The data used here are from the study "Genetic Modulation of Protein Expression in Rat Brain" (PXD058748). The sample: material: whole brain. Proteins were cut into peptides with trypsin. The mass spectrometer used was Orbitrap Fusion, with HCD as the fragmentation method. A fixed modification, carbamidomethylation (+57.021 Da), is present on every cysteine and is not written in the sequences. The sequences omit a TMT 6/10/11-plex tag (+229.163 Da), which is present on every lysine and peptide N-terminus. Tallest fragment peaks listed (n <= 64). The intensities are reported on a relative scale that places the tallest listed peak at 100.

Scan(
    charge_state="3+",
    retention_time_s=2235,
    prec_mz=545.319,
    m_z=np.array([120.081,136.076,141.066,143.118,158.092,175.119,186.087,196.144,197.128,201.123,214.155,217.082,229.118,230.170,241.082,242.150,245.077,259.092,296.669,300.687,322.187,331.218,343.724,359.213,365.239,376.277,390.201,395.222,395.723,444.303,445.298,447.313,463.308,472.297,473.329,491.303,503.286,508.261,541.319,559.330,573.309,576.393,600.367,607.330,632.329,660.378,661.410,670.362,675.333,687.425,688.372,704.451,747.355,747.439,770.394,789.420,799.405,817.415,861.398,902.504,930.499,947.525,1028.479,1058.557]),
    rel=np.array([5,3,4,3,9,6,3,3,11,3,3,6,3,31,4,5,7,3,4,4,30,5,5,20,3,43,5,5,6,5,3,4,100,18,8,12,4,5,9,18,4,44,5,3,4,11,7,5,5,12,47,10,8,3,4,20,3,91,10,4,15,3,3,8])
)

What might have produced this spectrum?
EISEELQISK
ID confidence: 0.99

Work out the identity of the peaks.
463.308 [y2]; 817.415 [b5]; 688.372 [b4]; 576.393 [y3]; 376.277 [y1]; 230.170 [whole tag]; 359.213 [b1]; 789.420 [a5]; 472.297 [b2]; 559.330 [b3]; 930.499 [b6]; 687.425 [y4-NH3]; 660.378 [a4]; 704.451 [y4]; 541.319 [b3-H2O]; 1058.557 [b7]; 217.082 [internal-SE]; 444.303 [a2]; 670.362 [b4-H2O]; 331.218 [a1]; 242.150 [internal-LQ]; 343.724 [y4-H2O²⁺]; 241.082 [internal-EE-H2O]; 902.504 [a6]; 201.123 [internal-IS]; 259.092 [internal-EE]; 799.405 [b5-H2O]; 214.155 [internal-LQ-CO]; 445.298 [y2-H2O]

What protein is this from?
RCG25289 (Epm2aip1, A6I3J2), residues 394 to 403.

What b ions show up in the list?
b1, b2, b3, b4, b5, b6 and b7.